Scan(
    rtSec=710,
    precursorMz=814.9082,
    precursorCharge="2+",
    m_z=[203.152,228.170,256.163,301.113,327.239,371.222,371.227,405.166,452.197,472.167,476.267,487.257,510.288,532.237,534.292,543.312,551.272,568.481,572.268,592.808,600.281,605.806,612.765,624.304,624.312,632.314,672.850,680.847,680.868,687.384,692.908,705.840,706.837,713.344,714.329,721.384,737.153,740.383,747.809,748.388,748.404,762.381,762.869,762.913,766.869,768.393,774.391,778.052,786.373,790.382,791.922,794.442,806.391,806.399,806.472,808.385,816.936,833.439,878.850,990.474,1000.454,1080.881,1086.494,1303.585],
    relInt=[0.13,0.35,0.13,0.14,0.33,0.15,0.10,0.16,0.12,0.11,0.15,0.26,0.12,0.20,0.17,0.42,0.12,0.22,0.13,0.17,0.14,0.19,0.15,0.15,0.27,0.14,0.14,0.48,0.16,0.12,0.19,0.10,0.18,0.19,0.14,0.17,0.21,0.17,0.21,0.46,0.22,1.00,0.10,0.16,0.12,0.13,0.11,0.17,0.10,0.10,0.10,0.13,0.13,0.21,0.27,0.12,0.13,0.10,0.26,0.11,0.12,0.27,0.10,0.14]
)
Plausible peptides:
#1 VKVTDSGSSEEKLYS	0.99
Modifications: none | Chemical formula: C69H113N17O28 | Intensity explained: 31% | Bond coverage: 9 of 14 | From protein: Osteopontin (Spp1, P10923) | Location: 19-33 | Precursor neutral mass: 1627.802 Da
Peak labels:
y4	510.29
y10	1086.49
b2	228.17
b3	327.24
b5	543.31
b8	774.39
b10	990.47
b12(2+)	624.31
b13(2+)	680.85
b14(2+)	762.38
precursor-NH3(2+)	806.39
internal-EKL	371.23
internal-EKLY	534.29

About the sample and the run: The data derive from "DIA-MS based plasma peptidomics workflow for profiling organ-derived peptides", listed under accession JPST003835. The biological material was derived from Mus musculus. Keep in mind that nobody digested this sample with a protease before measuring it. The mass spectrometer was timsTOF HT.